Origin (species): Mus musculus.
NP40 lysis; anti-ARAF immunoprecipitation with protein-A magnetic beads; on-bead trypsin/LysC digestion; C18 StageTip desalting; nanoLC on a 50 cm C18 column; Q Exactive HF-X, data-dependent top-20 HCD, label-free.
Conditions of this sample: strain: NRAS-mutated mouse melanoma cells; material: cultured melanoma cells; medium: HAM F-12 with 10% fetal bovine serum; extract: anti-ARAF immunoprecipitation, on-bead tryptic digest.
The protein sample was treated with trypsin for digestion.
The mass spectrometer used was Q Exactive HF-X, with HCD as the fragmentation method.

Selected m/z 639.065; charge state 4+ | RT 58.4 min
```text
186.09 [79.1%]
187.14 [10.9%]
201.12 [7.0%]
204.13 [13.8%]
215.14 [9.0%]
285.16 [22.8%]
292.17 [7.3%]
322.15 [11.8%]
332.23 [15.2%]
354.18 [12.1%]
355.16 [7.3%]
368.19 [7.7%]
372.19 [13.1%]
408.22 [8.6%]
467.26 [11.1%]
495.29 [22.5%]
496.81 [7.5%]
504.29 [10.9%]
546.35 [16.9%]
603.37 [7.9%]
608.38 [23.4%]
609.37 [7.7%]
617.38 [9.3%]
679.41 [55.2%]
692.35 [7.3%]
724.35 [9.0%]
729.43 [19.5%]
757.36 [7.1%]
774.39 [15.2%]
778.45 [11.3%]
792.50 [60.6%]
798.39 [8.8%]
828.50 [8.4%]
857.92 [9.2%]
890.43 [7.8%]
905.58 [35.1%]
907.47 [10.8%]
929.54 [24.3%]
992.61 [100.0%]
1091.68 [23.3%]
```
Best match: NDFRLQPSSTSESMDQLLSKNR
Match probability: 60%
Precursor neutral mass: 2552.231 Da
Peak annotations:
m/z 774.39: b6
m/z 504.29: y4
m/z 617.38: y5
m/z 798.39: y14²⁺
m/z 890.43: y16²⁺
m/z 757.36: b6-NH3